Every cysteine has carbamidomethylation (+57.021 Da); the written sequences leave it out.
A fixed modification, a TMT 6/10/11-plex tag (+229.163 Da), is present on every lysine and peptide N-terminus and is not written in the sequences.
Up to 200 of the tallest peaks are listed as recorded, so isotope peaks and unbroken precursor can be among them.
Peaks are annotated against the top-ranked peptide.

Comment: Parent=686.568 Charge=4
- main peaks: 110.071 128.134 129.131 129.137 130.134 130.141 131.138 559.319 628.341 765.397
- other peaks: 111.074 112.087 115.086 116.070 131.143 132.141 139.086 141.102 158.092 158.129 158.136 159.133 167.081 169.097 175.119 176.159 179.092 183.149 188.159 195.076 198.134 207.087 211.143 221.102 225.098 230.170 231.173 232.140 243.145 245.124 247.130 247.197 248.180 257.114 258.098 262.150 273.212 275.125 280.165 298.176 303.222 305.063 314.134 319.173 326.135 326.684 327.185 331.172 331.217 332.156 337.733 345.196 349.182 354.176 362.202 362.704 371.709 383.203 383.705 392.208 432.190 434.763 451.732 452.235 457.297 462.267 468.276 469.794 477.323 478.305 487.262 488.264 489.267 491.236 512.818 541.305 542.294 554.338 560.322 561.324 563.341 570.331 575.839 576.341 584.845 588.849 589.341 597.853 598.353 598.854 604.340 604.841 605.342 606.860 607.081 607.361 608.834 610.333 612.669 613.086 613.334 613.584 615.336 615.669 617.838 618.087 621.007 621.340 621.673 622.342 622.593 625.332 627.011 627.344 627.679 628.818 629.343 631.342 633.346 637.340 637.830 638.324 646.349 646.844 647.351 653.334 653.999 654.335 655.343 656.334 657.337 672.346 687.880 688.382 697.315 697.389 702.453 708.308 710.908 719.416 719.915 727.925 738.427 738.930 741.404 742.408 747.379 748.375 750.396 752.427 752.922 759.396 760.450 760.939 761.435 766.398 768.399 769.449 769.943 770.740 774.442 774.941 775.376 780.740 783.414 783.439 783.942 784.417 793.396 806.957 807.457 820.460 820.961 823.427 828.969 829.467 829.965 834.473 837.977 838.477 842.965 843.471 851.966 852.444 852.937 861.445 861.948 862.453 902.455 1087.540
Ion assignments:
m/z 175.12: y1
m/z 262.15: y2
m/z 349.18: y3
m/z 462.27: y4
m/z 559.32: y5
m/z 280.17: y5 2+
m/z 432.19: y7 2+
m/z 345.20: b1
m/z 702.45: b2
m/z 478.31: b4 2+
m/z 158.09: y1-NH3
m/z 245.12: y2-NH3
m/z 331.17: y3-H2O
m/z 332.16: y3-NH3
m/z 541.31: y5-H2O
m/z 542.29: y5-NH3
m/z 628.34: y6-H3PO4
m/z 708.31: y6-H2O
m/z 765.40: y7-H3PO4
m/z 383.20: y7-H3PO4 2+
m/z 902.46: y8-H3PO4
m/z 451.73: y8-H3PO4 2+
m/z 1087.54: y10-H3PO4
m/z 469.79: b4-NH3 2+
m/z 512.82: b5-H3PO4 2+
m/z 563.34: b6-H3PO4 2+
m/z 759.40: b10-H3PO4 2+
m/z 823.43: b11-H3PO4 2+
m/z 141.10: internal PA-CO
m/z 169.10: internal PA
m/z 183.15: internal PI-CO
m/z 211.14: internal PI
m/z 247.13: internal HH-CO
m/z 275.13: internal HH
m/z 298.18: internal PIS
m/z 305.06: internal HS[+79.9663]
m/z 354.18: internal PAGQ
m/z 491.24: internal PAGQH
m/z 110.07: Imm-H
m/z 112.09: Imm-R-NH3
m/z 230.17: intact tag
m/z 128.13: reporter
m/z 129.13: reporter
m/z 129.14: reporter
m/z 130.13: reporter
m/z 130.14: reporter
m/z 131.14: reporter
m/z 131.14: reporter
m/z 111.07: Imm-H isotope
m/z 132.14: reporter isotope
m/z 231.17: intact tag isotope
m/z 383.71: y7-H3PO4 2+ isotope
m/z 452.24: y8-H3PO4 2+ isotope
m/z 560.32: y5 isotope
m/z 561.32: y5 2nd isotope
m/z 629.34: y6-H3PO4 isotope
m/z 766.40: y7-H3PO4 isotope
Proposed sequence: DKPRS[+79.9663]TS[+79.9663]PAGQHHS[+79.9663]PISSR [medium, 65%]; DKPRS[+79.9663]T[+79.9663]SPAGQHHS[+79.9663]PISSR [very low, 15%]; DKPRST[+79.9663]S[+79.9663]PAGQHHS[+79.9663]PISSR [very low, 15%]
The fragments leave the site open.
Protein match: Zinc finger CCCH domain-containing protein 13 (ZC3H13, Q5T200) | Species: Homo sapiens

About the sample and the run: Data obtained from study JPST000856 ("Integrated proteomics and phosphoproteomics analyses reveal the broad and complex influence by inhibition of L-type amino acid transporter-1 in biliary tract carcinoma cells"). Organism: Homo sapiens. Protease: trypsin. The data come from Q Exactive.